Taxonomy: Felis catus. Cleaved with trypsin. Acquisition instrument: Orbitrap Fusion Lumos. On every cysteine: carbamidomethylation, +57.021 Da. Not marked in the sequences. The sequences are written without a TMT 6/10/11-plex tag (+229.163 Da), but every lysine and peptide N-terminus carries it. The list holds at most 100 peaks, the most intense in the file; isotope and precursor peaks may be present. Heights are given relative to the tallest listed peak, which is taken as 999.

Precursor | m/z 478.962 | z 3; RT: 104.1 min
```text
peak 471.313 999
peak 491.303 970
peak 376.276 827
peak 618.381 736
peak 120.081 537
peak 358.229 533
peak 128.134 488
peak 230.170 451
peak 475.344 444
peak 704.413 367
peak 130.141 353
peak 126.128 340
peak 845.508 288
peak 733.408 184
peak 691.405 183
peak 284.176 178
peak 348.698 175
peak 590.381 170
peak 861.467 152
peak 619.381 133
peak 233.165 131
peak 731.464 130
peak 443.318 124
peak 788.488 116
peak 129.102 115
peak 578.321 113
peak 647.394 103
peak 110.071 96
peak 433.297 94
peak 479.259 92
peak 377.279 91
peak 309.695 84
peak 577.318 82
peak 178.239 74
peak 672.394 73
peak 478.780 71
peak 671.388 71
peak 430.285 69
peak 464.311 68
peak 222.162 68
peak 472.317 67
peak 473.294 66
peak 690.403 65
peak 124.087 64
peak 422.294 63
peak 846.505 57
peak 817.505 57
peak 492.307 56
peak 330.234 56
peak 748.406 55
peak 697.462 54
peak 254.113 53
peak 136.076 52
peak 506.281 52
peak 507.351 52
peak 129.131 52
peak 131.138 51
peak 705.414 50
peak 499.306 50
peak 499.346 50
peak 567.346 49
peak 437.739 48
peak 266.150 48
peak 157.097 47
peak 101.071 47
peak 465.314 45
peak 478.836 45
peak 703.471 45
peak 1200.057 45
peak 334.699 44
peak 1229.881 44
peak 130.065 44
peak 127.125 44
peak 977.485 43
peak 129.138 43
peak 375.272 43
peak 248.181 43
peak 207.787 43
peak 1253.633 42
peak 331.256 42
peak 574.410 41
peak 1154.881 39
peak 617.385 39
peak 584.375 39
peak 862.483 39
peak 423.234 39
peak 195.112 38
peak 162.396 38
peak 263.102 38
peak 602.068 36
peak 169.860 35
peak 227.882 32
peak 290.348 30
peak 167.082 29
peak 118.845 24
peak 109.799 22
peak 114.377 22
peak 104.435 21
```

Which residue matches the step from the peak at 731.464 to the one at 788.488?
The gap comes to 57.024. The residue that fits is glycine (G), residue mass 57.021.

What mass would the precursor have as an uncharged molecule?
1433.864 Da = 3 × (m/z − 1.00728).

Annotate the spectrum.
101.071 is imm. Q | 120.081 is imm. F | 126.128 is reporter ion | 127.125 is reporter ion | 128.134 is reporter ion | 129.102 is internal-GV-CO | 129.131 is reporter ion | 129.138 is reporter ion | 130.141 is reporter ion | 131.138 is reporter ion | 157.097 is internal-GV | 230.170 is tag ion | 330.234 is a1 | 358.229 is b1 | 376.276 is y1 | 377.279 is y1 isotope | 443.318 is a2 | 471.313 is b2 | 472.317 is b2 isotope | 473.294 is y2-H2O | 491.303 is y2 | 492.307 is y2 isotope | 618.381 is b3 | 619.381 is b3 isotope | 647.394 is y4 | 703.471 is a4 | 704.413 is y5 | 705.414 is y5 isotope | 731.464 is b4 | 788.488 is b5 | 817.505 is y6 | 845.508 is b6 | 846.505 is b6 isotope

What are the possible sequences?
QIFLGGVDK
How sure: 0.99

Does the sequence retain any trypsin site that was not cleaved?
None.